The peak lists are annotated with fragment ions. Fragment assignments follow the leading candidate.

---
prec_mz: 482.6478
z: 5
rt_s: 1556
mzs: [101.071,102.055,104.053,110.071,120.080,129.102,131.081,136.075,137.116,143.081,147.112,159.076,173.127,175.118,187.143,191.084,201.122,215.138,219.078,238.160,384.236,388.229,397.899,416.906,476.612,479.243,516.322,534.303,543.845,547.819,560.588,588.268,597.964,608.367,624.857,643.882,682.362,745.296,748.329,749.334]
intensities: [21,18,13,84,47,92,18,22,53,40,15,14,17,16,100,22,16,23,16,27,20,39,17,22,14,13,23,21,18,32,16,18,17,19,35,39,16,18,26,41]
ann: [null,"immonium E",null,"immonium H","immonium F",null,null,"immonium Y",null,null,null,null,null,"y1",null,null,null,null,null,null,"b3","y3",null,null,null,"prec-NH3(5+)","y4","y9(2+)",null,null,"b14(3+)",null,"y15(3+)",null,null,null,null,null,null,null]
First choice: RLNFSHGTHEYHAETIKNVR
P(correct): 0.90
Modified residues: none
Molecular formula: C105H161N35O31
Theoretical neutral mass: 2408.2098 Da
Precursor mass error: -3.0 ppm
Matched intensity: 30%
Bonds covered: 7 of 19
Source protein: Pyruvate kinase PKM (PKM, P14618)
Position in protein: 73-92
Protein's organism: Homo sapiens
Neutral mass: 2408.203 Da

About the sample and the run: Sample from Homo sapiens. The sample: material: cell lysate; method: SILAC, Q Exactive; silac pair: MCF-10A vs MCF-7. Precursor fragmentation: HCD.